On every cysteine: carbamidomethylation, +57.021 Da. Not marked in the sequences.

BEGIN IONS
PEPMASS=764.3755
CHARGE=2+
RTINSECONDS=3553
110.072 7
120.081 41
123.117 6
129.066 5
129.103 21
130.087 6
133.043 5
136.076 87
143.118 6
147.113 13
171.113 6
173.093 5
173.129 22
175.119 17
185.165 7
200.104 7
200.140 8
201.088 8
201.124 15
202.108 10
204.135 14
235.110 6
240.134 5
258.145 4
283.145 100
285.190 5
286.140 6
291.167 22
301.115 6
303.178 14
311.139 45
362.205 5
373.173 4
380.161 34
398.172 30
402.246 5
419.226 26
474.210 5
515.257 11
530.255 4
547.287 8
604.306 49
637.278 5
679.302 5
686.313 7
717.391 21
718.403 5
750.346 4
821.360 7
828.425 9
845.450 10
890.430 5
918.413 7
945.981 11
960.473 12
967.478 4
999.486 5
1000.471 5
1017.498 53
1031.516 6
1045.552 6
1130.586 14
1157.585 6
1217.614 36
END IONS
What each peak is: y1 +K = 147.113 | y2 +G = 204.135 | y3 +S = 291.167 | y4 +A = 362.205 | y5 +G = 419.226 | y6 +Q = 547.287 | y7 +G = 604.306 | y8 +L = 717.391 | y9 +Q = 845.450 | y10 +D = 960.473 | y11 +G = 1017.498 | y12 +L = 1130.586 | y13 +S = 1217.614 | b2 +YF = 311.139 | b3 +S = 398.172 | y1-H2O = 129.103 | y1-NH3 = 130.087 | y6-NH3 = 530.255 | y9-NH3 = 828.425 | y11-H2O = 999.486 | y11-NH3 = 1000.471 | b3-H2O = 380.161 | a2 = 283.145 | internal GA = 129.066 | internal LG-CO = 143.118 | internal LG = 171.113 | internal SL-CO = 173.129 | internal SL = 201.124 | internal FS = 235.110 | internal SLG-H2O = 240.134 | internal SLG = 258.145 | internal LGD = 286.140 | internal GDQ = 301.115 | internal SLGD = 373.173 | imm. F = 120.081 | imm. Y = 136.076
Peptide: YFSLGDQLGQGASGK
Match confidence: confident
Alternative assignments: -
Mods: none; Error: -0.0 ppm; Explained intensity: 79%; Backbone bonds with an ion: 13 of 14; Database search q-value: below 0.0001; Protein match: Myosin light chain kinase (MLCK) (CAMK, D8LEF0); Organism: Ectocarpus siliculosus; Residues the ladder does not order: Y1-F2

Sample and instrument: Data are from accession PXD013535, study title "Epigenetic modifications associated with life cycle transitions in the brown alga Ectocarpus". The sample was sourced from Ectocarpus siliculosus. Recorded for this sample: strain: Ec32; material: histones from isolated nuclei; extract: acid-extracted histones, SDS-PAGE gel band, protease digest. Protein cleavage by trypsin. Instrument = Q Exactive HF-X; fragmentation = HCD.